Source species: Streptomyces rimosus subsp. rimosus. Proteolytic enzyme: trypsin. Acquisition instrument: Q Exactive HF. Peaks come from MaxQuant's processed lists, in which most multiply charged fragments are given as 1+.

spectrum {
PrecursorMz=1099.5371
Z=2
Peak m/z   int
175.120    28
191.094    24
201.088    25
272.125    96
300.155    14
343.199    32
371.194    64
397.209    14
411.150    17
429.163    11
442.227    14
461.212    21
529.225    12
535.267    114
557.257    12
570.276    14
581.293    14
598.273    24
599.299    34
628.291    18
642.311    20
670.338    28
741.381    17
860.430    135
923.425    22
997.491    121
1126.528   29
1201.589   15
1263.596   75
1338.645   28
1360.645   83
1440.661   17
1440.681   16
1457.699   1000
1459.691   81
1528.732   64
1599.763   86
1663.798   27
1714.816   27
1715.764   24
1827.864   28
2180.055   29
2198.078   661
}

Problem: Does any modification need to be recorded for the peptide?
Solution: Yes. On the peptide: carbamidomethylation on C19.

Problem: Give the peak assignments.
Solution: 175.120: y1 +R; 535.267: y4 +TVC(+57.02); 860.430: y7 +PLD; 997.491: y8 +H; 1126.528: y9 +E; 1263.596: y10 +H; 1360.645: y11 +P; 1457.699: y12 +P; 1528.732: y13 +A; 1599.763: y14 +A; 1714.816: y15 +D; 1827.864: y16 +L; 201.088: b2 +AE; 272.125: b3 +A; 371.194: b4 +V; 599.299: b6 +LD; 670.338: b7 +A; 741.381: b8 +A; 1201.589: b12; 1338.645: b13 +H; 1663.798: b16 +PLD; 1440.661: y12-NH3; 581.293: b6-H2O; 343.199: a4; 2198.078: prec; 300.155: int(EAV); 461.212: int(PPHE); 598.273: int(PPHEH)

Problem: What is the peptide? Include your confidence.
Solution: AEAVLDAAPPHEHPLDTVC(+57.02)R (confidence 0.99)

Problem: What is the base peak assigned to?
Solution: It is y12 at m/z 1457.699: the last 12 residues (PPHEHPLDTVCR), charge 1+.

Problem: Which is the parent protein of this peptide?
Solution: HTH-type transcriptional repressor KstR2 (kstR4, A0ABY3YV81), residues 94 to 113.

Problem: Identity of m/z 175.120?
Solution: m/z 175.120 is identified as y1, representing the last residue (R), charge 1+.

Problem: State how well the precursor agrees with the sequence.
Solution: The calculated m/z equals 1099.5366; accordingly, the error equals +0.5 ppm.